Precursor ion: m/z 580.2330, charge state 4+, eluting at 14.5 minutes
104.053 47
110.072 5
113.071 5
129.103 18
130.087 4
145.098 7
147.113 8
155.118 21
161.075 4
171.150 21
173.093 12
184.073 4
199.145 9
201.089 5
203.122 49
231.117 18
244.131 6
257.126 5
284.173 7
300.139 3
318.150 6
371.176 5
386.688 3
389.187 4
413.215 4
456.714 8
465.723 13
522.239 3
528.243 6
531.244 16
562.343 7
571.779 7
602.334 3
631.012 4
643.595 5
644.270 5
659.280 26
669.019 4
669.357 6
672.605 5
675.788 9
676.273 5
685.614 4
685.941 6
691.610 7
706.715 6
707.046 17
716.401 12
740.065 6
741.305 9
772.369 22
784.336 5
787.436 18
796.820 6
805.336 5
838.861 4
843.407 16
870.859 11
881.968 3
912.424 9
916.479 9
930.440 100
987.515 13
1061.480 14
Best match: GGMGSGMMQMHDGEGPHRGQNM(ox)
Estimated confidence: 0.90
Runners-up: n/a
Calculated mass: 2316.8915 Da; Matched intensity: 18%; Cleavages seen: 8 of 21; Observed mass: 2316.903 Da; Order not shown by the fragments: G1-M3, G6-M7, H11-E14, G15-M22
Fragment ions: 912.424 y8; 456.714 y8^2; 675.788 y12^2; 741.305 y13^2; 805.336 y14^2; 870.859 y15^2; 643.595 y17^3; 672.605 y18^3; 691.610 y19^3; 796.820 y14-17^2; 838.861 y15-64^2; 104.053 immonium M; 110.072 immonium H
Probable second peptide in the scan: VMSAIMDEHK/2 at m/z 580.78, with 147.113 y1; 231.117 b2; 284.173 y2; 318.150 b3; 389.187 b4; 413.215 y3; 528.243 y4; 659.280 y5; 772.369 y6; 843.407 y7; 930.440 y8; 1061.480 y9

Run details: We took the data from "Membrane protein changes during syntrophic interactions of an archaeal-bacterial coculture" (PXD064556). The study covers Nitratidesulfovibrio vulgaris str. Hildenborough and Methanococcus maripaludis S2. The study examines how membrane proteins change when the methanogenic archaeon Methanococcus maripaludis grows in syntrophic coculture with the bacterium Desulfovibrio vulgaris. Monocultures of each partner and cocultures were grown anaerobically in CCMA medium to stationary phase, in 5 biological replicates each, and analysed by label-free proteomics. Digestion enzyme: trypsin. Mass spectrometer Orbitrap Exploris 480, fragmentation HCD.